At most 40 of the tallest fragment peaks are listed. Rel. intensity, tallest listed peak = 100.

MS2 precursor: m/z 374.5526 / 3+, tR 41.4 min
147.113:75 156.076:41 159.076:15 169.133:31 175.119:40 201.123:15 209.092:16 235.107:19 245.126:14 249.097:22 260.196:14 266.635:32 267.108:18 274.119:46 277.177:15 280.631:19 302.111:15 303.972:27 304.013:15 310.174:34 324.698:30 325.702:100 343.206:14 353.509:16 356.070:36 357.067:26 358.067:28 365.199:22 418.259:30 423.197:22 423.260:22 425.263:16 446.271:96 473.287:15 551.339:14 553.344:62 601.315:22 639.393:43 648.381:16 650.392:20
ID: ASQPVTLHLR [good, 90%]
PTMs: none
Monoisotopic mass: 1120.6353 Da
Protein match: BAI1 associated protein 3 (BAIAP3, A0AAA9TLY5)
Species: Bos taurus
Observed mass: 1120.636 Da
Matched peaks:
639.393 y5
175.119 y1
418.259 y7++
425.263 y3
159.076 b2
473.287 y8-H2O++

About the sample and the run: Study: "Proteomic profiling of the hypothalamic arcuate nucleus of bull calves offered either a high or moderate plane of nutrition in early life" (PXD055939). The sample originates from Bos taurus. The study asks how a high versus moderate plane of nutrition from 2 to 12 weeks of age affects the proteome of the hypothalamic arcuate nucleus in dairy bull calves, in the context of earlier reproductive development. Arcuate nucleus tissue was collected at 12 weeks of age from calves in both diet groups and analysed by label-free proteomics, alongside miRNA and mRNA sequencing. Conditions of this sample: material: hypothalamic arcuate nucleus. The digesting enzyme was trypsin. Precursors were fragmented using HCD; instrument: Q Exactive HF.